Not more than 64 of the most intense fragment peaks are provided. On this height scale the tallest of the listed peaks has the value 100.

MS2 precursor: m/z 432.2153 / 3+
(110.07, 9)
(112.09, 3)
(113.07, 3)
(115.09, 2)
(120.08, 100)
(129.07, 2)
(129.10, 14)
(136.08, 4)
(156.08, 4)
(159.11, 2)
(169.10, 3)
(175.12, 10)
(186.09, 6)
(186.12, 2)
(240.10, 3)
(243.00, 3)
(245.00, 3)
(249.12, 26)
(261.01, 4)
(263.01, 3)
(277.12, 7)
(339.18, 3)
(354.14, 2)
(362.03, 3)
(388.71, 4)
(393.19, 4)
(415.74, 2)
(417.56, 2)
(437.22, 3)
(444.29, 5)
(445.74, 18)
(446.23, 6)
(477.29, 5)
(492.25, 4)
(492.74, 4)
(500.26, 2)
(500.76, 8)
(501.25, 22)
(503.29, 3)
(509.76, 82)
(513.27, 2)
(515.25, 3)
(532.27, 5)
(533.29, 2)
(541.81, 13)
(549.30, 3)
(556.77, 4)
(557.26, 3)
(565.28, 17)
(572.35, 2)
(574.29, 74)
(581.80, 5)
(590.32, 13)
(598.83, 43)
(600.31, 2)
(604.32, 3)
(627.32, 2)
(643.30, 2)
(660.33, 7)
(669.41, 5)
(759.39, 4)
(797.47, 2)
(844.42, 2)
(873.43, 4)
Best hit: FEQNVQRSMR [99%]
PTMs: none
Monoisotopic mass: 1293.6248 Da
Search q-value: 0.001
Precursor neutral mass: 1293.624 Da
Fragment assignments:
ion	m/z
imm. F	120.08
y(8)++	509.76
y(9)++	574.29
a(2)	249.12
y(8)-NH3++	501.25
y(7)++	445.74
y(9)-H2O++	565.28
y(1)	175.12
y(8)-H2O++	500.76
b(2)	277.12
y(5)-NH3	660.33
y(4)-NH3	532.27
y(6)++	388.71
y(3)	393.19
y(7)-NH3	873.43
y(6)-NH3	759.39
y(5)++	339.18
y(4)	549.30
imm. R-NH3	112.09
y(7)-NH3++	437.22
Probably mixed in: VNERQPQARVV, charge 3, m/z 432.58; its peaks: y(4) 444.29, y(5) 572.35, b(5) 627.32, y(6) 669.41, y(7) 797.47

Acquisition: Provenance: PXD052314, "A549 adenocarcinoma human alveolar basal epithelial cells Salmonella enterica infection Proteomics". The study covers Escherichia coli and Homo sapiens. A549 cells infected with Salmonella enterica; MAPP proteasome-peptide isolation, proteasome pull-down and whole-cell extract; trypsin digestion for shotgun; label-free LC-MS/MS on Orbitrap Exploris 480. Experimental condition: strain: A549; material: cells. Enzyme: none (no digestion step). Data were collected with HCD fragmentation on Orbitrap Exploris 480.